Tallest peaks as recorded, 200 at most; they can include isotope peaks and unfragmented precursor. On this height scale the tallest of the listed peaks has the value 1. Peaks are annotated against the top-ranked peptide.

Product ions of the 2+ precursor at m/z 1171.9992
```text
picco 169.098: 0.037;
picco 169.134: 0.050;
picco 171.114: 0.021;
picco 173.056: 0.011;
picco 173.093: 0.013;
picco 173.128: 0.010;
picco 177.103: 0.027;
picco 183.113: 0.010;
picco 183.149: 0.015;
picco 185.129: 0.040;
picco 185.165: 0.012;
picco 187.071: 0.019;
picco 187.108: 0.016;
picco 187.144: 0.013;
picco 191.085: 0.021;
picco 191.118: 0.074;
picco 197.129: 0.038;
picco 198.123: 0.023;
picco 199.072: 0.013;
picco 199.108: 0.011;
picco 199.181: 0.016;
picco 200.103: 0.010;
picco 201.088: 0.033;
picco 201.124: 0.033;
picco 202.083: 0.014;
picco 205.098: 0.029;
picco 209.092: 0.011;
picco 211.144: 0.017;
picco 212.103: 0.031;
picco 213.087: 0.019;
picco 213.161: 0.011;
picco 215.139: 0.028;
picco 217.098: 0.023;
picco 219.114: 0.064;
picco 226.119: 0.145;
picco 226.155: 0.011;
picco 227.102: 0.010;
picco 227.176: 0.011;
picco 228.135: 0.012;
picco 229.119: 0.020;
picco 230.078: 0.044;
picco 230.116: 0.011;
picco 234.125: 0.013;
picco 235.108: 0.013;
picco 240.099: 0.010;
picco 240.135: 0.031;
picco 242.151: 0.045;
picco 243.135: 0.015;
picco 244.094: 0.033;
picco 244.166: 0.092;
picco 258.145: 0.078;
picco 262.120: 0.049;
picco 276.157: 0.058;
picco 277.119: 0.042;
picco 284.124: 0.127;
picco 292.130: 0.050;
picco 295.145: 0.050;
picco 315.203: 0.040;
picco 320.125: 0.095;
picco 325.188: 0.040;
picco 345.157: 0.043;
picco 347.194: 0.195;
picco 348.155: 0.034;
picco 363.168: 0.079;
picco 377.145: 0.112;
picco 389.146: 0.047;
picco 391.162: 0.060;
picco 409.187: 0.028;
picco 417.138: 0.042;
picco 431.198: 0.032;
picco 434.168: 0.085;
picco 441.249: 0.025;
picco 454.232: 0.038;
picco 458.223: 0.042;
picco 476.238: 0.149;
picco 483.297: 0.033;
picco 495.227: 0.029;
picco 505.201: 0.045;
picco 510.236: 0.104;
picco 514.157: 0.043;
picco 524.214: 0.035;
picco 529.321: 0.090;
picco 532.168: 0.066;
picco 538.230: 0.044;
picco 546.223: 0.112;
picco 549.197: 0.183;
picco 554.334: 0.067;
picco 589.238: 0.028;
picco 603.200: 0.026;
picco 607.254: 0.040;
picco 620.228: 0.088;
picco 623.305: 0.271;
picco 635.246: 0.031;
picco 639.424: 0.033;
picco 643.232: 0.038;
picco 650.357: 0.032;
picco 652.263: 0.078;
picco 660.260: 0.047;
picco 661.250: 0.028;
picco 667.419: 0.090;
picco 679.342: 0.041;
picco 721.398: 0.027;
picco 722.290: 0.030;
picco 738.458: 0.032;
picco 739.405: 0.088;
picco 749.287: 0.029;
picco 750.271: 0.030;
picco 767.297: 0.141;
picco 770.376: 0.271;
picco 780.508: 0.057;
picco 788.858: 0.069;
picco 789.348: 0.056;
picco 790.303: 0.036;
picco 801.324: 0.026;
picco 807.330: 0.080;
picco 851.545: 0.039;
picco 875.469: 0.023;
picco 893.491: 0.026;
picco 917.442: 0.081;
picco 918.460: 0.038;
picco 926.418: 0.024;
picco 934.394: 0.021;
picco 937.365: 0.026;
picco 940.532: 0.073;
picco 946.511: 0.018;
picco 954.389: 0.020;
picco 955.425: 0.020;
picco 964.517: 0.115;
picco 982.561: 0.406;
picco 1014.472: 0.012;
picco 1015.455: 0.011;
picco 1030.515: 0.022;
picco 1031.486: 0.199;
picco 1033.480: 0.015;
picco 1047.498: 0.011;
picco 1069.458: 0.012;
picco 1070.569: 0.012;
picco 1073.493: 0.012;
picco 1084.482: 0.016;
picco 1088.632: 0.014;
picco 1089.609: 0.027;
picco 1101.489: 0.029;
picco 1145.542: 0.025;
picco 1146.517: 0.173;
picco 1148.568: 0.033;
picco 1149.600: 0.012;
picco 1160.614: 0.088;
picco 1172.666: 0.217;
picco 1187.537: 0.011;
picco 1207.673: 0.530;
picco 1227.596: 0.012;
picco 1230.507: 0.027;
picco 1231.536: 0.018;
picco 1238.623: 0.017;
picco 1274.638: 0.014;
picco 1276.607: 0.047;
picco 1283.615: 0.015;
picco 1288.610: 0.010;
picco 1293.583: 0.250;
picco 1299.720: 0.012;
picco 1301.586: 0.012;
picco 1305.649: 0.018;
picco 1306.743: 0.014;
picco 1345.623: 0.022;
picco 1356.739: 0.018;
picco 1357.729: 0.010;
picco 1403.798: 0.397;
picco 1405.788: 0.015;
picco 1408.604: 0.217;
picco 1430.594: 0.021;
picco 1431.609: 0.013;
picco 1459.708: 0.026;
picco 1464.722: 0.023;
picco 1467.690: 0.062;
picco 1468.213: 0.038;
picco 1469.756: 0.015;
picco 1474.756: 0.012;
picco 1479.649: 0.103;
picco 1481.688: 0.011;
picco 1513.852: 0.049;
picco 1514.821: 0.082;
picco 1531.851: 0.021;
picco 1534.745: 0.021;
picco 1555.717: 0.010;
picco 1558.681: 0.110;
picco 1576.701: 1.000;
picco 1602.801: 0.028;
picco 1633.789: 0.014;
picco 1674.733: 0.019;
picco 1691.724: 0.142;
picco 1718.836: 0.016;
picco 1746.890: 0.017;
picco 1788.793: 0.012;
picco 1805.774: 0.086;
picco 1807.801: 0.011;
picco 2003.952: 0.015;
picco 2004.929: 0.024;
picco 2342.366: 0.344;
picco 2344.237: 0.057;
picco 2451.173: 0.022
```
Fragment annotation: 169.098 (int. PA) | 173.056 (int. N[Deamidated]G) | 173.093 (int. EA-CO) | 177.103 (int. GF-CO) | 187.071 (int. AN[Deamidated]) | 191.118 (a2) | 201.088 (int. EA) | 202.083 (int. ND-CO) | 205.098 (int. GF) | 213.087 (int. DP) | 219.114 (b2) | 230.078 (int. ND) | 234.125 (int. FN-CO) | 244.094 (int. AN[Deamidated]G) | 258.145 (y2-H2O) | 262.120 (int. FN) | 276.157 (y2) | 277.119 (int. FE) | 284.124 (int. DPA) | 295.145 (int. FF) | 320.125 (int. N[Deamidated]GF) | 347.194 (y3) | 348.155 (int. FEA) | 363.168 (a4) | 377.145 (int. FND) | 391.162 (b4) | 409.187 (int. NFF) | 434.168 (int. N[Deamidated]GFN) | 458.223 (y4-H2O) | 476.238 (y4) | 495.227 (int. FFEA) | 510.236 (a5) | 524.214 (int. FDNF) | 538.230 (b5) | 546.223 (int. PADFD) | 623.305 (y5) | 635.246 (b6-NH3) | 660.260 (int. PADFDN) | 749.287 (b7-H2O) | 750.271 (b7-NH3) | 767.297 (b7) | 770.376 (y6) | 788.858 (y13++) | 917.442 (y7) | 1014.472 (y8-NH3) | 1031.486 (y8) | 1146.517 (y9) | 1293.583 (y10) | 1408.604 (y11) | 1479.649 (y12) | 1558.681 (y13-H2O) | 1576.701 (y13) | 1691.724 (y14) | 1805.774 (y15)
Assignment: FAN[Deamidated]GFNDPADFDNFFFEAEK
Probability: 98%
Theoretical neutral mass: 2341.9804 Da; Bonds covered: 16 of 19; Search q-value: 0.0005; Protein: Styrene monooxygenase StyA (styA1, A0ABY3YZ84)

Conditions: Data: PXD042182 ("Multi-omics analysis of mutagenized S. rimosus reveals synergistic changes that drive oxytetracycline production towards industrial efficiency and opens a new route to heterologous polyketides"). Taxon: Streptomyces rimosus subsp. rimosus. Sample details: material: cells. The digest was prepared with trypsin. Data were collected on Q Exactive HF. The software merged each recognised isotope cluster into one peak at charge 1.